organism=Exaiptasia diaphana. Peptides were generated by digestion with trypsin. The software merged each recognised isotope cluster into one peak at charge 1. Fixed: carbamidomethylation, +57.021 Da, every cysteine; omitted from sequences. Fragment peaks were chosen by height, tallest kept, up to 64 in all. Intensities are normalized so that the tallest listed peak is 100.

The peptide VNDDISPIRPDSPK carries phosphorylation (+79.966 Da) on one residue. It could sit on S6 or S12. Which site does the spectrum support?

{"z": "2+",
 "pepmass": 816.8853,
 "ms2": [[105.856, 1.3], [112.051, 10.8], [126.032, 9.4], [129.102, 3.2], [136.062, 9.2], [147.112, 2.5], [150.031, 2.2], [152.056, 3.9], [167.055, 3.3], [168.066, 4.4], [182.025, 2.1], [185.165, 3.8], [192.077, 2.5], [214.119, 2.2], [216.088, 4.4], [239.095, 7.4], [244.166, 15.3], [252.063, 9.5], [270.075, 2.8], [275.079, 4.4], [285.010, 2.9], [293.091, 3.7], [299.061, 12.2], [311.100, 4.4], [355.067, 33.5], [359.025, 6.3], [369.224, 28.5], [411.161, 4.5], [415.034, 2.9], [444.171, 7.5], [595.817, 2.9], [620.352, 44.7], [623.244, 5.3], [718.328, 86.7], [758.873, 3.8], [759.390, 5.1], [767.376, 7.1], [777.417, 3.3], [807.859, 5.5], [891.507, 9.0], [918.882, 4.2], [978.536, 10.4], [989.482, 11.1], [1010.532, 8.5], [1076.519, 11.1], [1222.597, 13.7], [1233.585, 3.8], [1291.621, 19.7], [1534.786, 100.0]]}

The ions y8 at 989.482, b9 at 1010.532 and b11 at 1222.597 fit S12 and not S6. Position of the modification: S12. Written out: VNDDISPIRPDS(+79.97)PK.

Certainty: very strong
Fragment matches: 147.112 [y1]; 244.166 [y2]; 411.161 [y3]; 623.244 [y5]; 989.482 [y8]; 1076.519 [y9]; 214.119 [b2]; 444.171 [b4]; 1010.532 [b9]; 1222.597 [b11]; 129.102 [y1-H2O]; 891.507 [y8-H3PO4]; 978.536 [y9-H3PO4]; 1291.621 [b12-H3PO4]